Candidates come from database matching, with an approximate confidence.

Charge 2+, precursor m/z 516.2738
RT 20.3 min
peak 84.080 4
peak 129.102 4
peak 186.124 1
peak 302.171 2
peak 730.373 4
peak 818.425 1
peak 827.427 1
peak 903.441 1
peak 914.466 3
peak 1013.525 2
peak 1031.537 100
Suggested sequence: KQKSEEPSV
Assignment confidence: 0.90
PTMs: none; Elemental formula: C43H74N12O17; Calculated mass: 1030.5295 Da; Precursor mass error: +3.4 ppm; Cleavages seen: 4 of 8; Species: Homo sapiens; Residues the ladder does not order: Q2-E6
Identified fragments: [(84.080, "Imm-K-NH3"), (302.171, "y(3)"), (730.373, "b(6)"), (827.427, "b(7)"), (903.441, "y(8)"), (914.466, "b(8)"), (1031.537, "precursor")]

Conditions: The sample material stems from Homo sapiens. Experimental condition: run type: fraction series; strain: SK-N-MC expressing HLA-A*02:01; material: cells; health: Ewing sarcoma; treatment: untreated; extract: HLA class I peptides (bb7.2 immunoprecipitation); fraction: 8. Enzyme: none (no digestion step). Mass spectrometer: Orbitrap Fusion.